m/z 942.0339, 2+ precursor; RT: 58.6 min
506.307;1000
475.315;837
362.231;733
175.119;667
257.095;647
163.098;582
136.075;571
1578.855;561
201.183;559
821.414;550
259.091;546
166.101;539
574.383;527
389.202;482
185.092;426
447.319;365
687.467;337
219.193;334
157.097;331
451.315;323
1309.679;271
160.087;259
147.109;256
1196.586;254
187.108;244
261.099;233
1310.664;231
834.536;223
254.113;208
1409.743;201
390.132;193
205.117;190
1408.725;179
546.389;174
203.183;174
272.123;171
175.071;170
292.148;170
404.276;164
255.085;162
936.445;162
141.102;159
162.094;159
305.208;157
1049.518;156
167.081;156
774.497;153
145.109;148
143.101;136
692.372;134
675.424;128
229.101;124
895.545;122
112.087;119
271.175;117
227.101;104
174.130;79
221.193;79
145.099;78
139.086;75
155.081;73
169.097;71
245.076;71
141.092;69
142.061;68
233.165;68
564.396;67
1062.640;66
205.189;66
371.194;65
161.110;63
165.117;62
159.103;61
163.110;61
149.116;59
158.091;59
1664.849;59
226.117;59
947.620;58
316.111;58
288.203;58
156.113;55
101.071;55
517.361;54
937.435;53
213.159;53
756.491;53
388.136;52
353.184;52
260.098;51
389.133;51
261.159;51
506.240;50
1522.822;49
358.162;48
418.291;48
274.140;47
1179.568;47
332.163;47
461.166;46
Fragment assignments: y1 (175.119), y2 (288.203), y4 (506.307), y6 (692.372), y7 (821.414), y8 (936.445), y9 (1049.518), y10 (1196.586), y11 (1309.679), y12 (1408.725), b1 (362.231), b2 (475.315), b3 (574.383), b4 (687.467), b5 (834.536), b6 (947.620), b7 (1062.640), y1-NH3 (158.091), y2-NH3 (271.175), y10-NH3 (1179.568), a2 (447.319), a3 (546.389), internal-DEA (316.111), internal-IDE (358.162), imm(R-NH3) (112.087)
Best candidate: [+304.2054]-GLVLFIDEADAFLR (prob. 99%)
Bonds covered: 11 of 13
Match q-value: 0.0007
Protein: AAA+ ATPase domain-containing protein (PCOR1329_LOCUS18926, A0ABN9RCV9)

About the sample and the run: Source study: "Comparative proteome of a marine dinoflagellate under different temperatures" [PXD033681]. The sample derives from Prorocentrum donghaiense. Trizol protein extraction, reduction/alkylation, trypsin digestion, C18 desalting, iTRAQ 8-plex labelling, high-pH reversed-phase fractionation, nano-LC-MS/MS on a Q Exactive. Sample conditions: material: cells; medium: K medium in filtered seawater (30 psu); itraq mix: 19, 22, 25 and 28 °C, two biological replicates each. Proteins were subjected to digestion with trypsin. MS instrument: Q Exactive | fragmentation: HCD.